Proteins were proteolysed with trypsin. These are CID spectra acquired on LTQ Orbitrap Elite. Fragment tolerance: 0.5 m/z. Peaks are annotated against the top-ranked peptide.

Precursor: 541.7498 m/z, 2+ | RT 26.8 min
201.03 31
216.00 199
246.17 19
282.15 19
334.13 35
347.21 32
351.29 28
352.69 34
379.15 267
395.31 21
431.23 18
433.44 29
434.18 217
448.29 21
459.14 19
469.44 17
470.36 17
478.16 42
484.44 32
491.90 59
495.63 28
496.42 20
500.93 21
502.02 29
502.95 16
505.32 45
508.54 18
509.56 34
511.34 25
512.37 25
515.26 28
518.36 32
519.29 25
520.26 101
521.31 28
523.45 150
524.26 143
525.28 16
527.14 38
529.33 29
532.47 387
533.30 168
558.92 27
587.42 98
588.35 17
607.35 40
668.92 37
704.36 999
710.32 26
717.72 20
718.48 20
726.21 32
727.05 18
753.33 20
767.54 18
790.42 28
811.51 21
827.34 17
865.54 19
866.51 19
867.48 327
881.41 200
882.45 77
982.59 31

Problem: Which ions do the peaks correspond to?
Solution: 347.21 -> y3 +TAR, 478.16 -> y4 +M, 607.35 -> y5 +E, 704.36 -> y6 +P, 352.69 -> y6++, 867.48 -> y7 +Y, 434.18 -> y7++, 216.00 -> b2 +TN, 379.15 -> b3 +Y, 587.42 -> b5-H2O, 351.29 -> a3, 532.47 -> prec-H2O++

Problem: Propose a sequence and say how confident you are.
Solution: TNYPEMTAR, probability 0.99